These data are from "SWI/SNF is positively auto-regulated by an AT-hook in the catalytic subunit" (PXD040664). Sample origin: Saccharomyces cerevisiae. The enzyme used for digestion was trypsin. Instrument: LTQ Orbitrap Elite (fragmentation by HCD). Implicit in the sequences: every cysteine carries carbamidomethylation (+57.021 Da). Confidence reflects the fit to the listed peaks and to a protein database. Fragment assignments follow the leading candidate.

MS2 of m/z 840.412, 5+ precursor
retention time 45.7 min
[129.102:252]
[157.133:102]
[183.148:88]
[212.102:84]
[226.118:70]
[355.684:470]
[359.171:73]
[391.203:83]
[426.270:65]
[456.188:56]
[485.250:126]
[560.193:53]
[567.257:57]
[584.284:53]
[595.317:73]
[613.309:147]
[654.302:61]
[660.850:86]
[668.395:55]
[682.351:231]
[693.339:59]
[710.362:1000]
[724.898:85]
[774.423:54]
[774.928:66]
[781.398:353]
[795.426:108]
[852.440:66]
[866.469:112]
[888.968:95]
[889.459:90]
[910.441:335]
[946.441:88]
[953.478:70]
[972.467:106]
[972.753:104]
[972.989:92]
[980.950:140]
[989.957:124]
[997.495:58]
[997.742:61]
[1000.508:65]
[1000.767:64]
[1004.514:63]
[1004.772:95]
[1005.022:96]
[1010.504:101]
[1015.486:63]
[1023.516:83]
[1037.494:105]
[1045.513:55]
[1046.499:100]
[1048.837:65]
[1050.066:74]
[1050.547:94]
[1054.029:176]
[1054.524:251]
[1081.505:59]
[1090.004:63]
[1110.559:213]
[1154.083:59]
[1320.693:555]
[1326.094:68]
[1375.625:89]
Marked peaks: 212.102 b2 | 226.118 int(PQ) | 355.684 y5(2+) | 359.171 b3 | 391.203 y6(2+) | 426.270 int(KPIS) | 456.188 b4-NH3 | 485.250 y3 | 584.284 b5-NH3 | 613.309 y4 | 660.850 y11(2+) | 693.339 y5-NH3 | 710.362 y5 | 724.898 y12(2+) | 781.398 y6 | 888.968 y15(2+) | 910.441 y7 | 946.441 b17(2+) | 980.950 b18-H2O(2+) | 989.957 b18(2+) | 1010.504 y17(2+) | 1023.516 y8 | 1037.494 b9-NH3 | 1045.513 y18-NH3(2+) | 1046.499 b19(2+) | 1048.837 y28(3+) | 1054.029 y18(2+) | 1054.524 b9 | 1081.505 b20-NH3(2+) | 1090.004 b20(2+) | 1110.559 y9 | 1154.083 y20(2+) | 1320.693 y11 | 1326.094 b24(2+) | 1375.625 b25(2+)
Match: NPFNKPNIETGENHNGQSISNENDVKPISIEAPQFYR (confident, 99%)
Formula: C182H277N53O62
Matched intensity: 69%
Bonds covered: 18 of 36
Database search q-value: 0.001
Precursor neutral mass: 4197.024 Da
Order not shown by the fragments: N1-P2, N4-E9, T10-Q17, N21-E22, N23-D24, P27-I28, F35-R37